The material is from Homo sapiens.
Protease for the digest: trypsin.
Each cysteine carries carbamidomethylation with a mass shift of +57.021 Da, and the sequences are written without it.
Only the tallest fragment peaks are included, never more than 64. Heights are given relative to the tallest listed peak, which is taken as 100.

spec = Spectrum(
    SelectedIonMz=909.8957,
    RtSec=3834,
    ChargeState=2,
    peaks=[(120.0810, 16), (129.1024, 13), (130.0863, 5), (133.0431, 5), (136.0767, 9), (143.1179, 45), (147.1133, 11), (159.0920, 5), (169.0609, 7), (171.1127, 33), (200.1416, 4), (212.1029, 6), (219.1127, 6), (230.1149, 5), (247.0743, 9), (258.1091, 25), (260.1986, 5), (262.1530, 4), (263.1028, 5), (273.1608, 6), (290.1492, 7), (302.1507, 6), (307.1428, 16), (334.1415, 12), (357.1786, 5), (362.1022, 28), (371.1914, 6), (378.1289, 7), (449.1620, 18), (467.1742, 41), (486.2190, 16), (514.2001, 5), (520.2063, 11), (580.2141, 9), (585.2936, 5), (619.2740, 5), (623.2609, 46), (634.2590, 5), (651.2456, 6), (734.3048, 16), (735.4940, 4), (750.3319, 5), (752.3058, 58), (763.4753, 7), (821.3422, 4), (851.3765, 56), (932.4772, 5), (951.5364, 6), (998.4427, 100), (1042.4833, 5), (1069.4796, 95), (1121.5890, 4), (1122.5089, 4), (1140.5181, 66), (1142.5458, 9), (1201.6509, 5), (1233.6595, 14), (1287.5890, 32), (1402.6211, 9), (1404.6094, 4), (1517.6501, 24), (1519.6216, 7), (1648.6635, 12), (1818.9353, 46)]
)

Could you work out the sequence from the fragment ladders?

The neutral mass is 1817.777 Da for the 2+ precursor at m/z 909.8957.

The y series goes from the C-terminus, and its starting value is water plus a proton (19.018):
y1 147.1133: +128.0955 = K
y2 307.1428: +160.0295 = C(+57.02)
y3 467.1742: +160.0314 = C(+57.02)
y? 623.2609: +156.0867 = a gap that could be R, or G + V
y? 752.3058: +129.0449 = E
y? 851.3765: +99.0707 = V
y? 998.4427: +147.0662 = F
y? 1069.4796: +71.0369 = A
y? 1140.5181: +71.0385 = A
y? 1287.5890: +147.0709 = F
y? 1402.6211: +115.0321 = D
y? 1517.6501: +115.0290 = D
From: last y ion; to: whole peptide (MH+); difference: 301.13 = a gap, not read here

b series, N-terminal residue first, counted from a proton (1.007):
b2 171.1127: +170.1054 = a gap that could be A + V, or G + L/I
b3 302.1507: +131.0380 = M
b? 821.3422: +519.1915 = a gap, not read here

Partial sequence: [170.1054]MDDFAAFVE[156.0867]CCK.

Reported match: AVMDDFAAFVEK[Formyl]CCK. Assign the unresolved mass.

170.1054: AV, 170.106 by calculation
156.0867: K[Formyl], 156.090 by calculation
Total: 1817.779 Da calculated, 1817.777 Da from the precursor.

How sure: 0.90
Peaks accounted for: y1 (147.1133), y2 (307.1428), y3 (467.1742), y4 (623.2609), y5 (752.3058), y6 (851.3765), y7 (998.4427), y8 (1069.4796), y9 (1140.5181), y10 (1287.5890), y11 (1402.6211), y12 (1517.6501), y13 (1648.6635), b2 (171.1127), b3 (302.1507), b8 (821.3422), y1-H2O (129.1024), y1-NH3 (130.0863), y3-H2O (449.1620), y5-H2O (734.3048), y9-H2O (1122.5089), b5-H2O (514.2001), a2 (143.1179), int(FA) (219.1127), int(MD) (247.0743), int(DF) (263.1028), int(FAA) (290.1492), int(DFA) (334.1415), int(MDD) (362.1022), int(DDF) (378.1289), Imm-F (120.0810), Imm-C(cam) (133.0431)